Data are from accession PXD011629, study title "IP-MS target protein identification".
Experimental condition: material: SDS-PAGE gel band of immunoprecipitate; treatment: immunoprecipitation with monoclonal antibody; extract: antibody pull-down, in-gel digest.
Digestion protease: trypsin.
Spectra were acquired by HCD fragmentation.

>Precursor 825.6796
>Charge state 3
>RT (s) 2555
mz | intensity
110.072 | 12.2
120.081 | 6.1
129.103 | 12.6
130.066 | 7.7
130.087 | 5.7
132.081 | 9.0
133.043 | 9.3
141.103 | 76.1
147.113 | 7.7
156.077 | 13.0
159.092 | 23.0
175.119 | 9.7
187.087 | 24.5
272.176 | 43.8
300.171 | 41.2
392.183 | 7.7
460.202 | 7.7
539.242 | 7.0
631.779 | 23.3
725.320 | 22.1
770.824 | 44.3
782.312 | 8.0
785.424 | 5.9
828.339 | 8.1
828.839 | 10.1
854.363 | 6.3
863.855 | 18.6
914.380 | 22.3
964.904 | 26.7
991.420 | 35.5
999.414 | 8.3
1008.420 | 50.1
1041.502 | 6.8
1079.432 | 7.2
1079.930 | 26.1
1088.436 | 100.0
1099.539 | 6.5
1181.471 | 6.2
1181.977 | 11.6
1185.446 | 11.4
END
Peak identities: 175.119 (y1 +R); 539.242 (y4 +GFC[Carbamidomethyl]); 725.320 (y5 +W); 854.363 (y6 +E); 991.420 (y7 +H); 631.779 (y9^2+ +RD); 770.824 (y11^2+ +YD); 828.339 (y12^2+ +D); 863.855 (y13^2+ +A); 914.380 (y14^2+ +T); 964.904 (y15^2+ +T); 1008.420 (y16^2+ +S); 1088.436 (y17^2+ +C[Carbamidomethyl]); 1181.471 (y18^2+ +W); 300.171 (b2 +LW); 460.202 (b3 +C[Carbamidomethyl]); 999.414 (y16-H2O^2+); 1079.432 (y17-H2O^2+); 1079.930 (y17-NH3^2+); 272.176 (a2); 110.072 (imm H); 120.081 (imm F); 133.043 (imm C(cam)); 159.092 (imm W); 828.839 (y12^2+ 13C); 1181.977 (y18^2+ 13C)
Proposed peptide: LWC[Carbamidomethyl]STTADYDRDHEWGFC[Carbamidomethyl]R - high
Modified residues: carbamidomethylation on C3 and carbamidomethylation on C18 | Elemental formula: C107H147N31O34S2 | Calculated mass: 2474.0168 Da | Error: +0.1 ppm | Share of listed intensity explained: 74% | Cleavages seen: 14 of 18 | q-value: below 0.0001 | Source protein: Cation-independent mannose-6-phosphate receptor (IGF2R, P11717) | Protein positions: 1925-1943 | Order not shown by the fragments: Y9-D10, R11-D12, G16-C18